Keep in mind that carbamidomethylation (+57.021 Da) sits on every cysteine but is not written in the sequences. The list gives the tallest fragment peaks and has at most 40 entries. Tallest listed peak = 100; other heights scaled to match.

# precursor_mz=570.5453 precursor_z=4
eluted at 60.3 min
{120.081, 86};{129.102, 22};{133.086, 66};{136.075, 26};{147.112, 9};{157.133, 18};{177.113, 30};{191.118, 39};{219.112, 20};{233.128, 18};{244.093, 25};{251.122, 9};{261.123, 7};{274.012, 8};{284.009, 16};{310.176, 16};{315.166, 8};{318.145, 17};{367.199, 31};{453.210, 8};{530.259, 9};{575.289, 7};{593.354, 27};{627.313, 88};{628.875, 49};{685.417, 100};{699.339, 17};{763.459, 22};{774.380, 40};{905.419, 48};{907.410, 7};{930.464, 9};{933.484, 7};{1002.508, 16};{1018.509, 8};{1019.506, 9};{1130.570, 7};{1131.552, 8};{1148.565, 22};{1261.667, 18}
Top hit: AFITLHSYSQLLMFPYGYK
Assignment confidence: very strong, 99%
Mods: none
Bonds covered: 11 of 18
Protein: Carboxypeptidase A2 (CPA2, P48052)
Location: 301-319
Neutral mass: 2278.152 Da
Ion assignments:
120.081	imm F
129.102	y1-H2O
136.075	imm Y
147.112	y1
191.118	a2
219.112	b2
233.128	int. PY-CO
261.123	int. PY
310.176	y2
318.145	int. PYG
367.199	y3
453.210	y7++
530.259	y4
627.313	y5
774.380	y6
905.419	y7
933.484	b8
1002.508	b9-H2O
1018.509	y8
1019.506	y8 M+1
1130.570	b10-H2O
1131.552	b10-NH3
1148.565	b10
1261.667	b11

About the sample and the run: Biological source: Homo sapiens. Protein digestion was performed with trypsin. The fragments were produced by HCD.